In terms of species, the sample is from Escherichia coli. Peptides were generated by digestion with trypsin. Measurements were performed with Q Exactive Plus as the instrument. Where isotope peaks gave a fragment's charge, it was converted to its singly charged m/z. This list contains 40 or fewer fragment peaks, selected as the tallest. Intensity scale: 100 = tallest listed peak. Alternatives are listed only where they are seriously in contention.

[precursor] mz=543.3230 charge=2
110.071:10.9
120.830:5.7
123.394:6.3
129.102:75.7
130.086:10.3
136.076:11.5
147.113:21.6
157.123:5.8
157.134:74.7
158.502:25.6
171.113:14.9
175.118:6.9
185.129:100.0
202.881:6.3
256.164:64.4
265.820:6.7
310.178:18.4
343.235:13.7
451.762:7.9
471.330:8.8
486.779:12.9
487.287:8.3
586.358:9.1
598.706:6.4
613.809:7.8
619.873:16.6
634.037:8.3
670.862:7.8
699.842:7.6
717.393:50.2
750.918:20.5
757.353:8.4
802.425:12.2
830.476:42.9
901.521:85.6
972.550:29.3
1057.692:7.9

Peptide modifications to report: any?
No, nothing to report.

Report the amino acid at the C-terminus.
Lysine, symbol K.

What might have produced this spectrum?
IAALMDKPVK [firm, 99%]

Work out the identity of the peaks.
- y1-H2O, 129.102
- y1-NH3, 130.086
- y1, 147.113
- a2, 157.134
- b2, 185.129
- b3, 256.164
- y3, 343.235
- y4, 471.330
- y9++, 486.779
- y5, 586.358
- y6, 717.393
- y7, 830.476
- y8, 901.521
- y9, 972.550

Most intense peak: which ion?
m/z 185.129 = b2; the first 2 residues (IA), charge 1+.